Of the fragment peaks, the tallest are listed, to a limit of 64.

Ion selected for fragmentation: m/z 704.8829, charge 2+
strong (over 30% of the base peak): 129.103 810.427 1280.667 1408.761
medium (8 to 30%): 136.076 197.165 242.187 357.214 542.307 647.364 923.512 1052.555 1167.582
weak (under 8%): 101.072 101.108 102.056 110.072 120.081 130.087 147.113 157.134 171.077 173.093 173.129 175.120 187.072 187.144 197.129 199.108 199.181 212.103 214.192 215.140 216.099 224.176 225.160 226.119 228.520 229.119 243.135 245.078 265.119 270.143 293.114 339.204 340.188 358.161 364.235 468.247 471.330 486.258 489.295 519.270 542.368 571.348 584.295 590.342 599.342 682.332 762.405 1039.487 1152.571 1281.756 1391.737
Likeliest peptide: KLDELYGTWRK
Certainty: 99%
Not ruled out: none in contention
Mods: none; Monoisotopic mass: 1407.7510 Da; Matched intensity: 77%; Cleavages seen: 9 of 10; Protein: Large ribosomal subunit protein uL4 (Rpl4, Q9D8E6); Observed mass: 1407.751 Da; Stretches of unproven order: W9-R10
Ions assigned: 147.113 -> y1; 489.295 -> y3; 590.342 -> y4; 647.364 -> y5; 810.427 -> y6; 923.512 -> y7; 1052.555 -> y8; 1167.582 -> y9; 584.295 -> y9++; 1280.667 -> y10; 242.187 -> b2; 357.214 -> b3; 486.258 -> b4; 599.342 -> b5; 762.405 -> b6; 129.103 -> y1-H2O; 130.087 -> y1-NH3; 224.176 -> b2-H2O; 225.160 -> b2-NH3; 339.204 -> b3-H2O; 340.188 -> b3-NH3; 468.247 -> b4-H2O; 101.108 -> a1; 214.192 -> a2; 571.348 -> a5; 1408.761 -> parent; 215.140 -> internal-EL-CO; 229.119 -> internal-LD; 243.135 -> internal-EL; 245.078 -> internal-DE; 358.161 -> internal-LDE; 102.056 -> imm E; 136.076 -> imm Y

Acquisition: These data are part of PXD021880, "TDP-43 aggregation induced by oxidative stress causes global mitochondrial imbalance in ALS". Sampled organism(s): Mus musculus. The sample was digested using trypsin. Data acquired on Q Exactive HF. Multiply charged fragments may be listed at their singly charged m/z, since the data were charge-deconvoluted.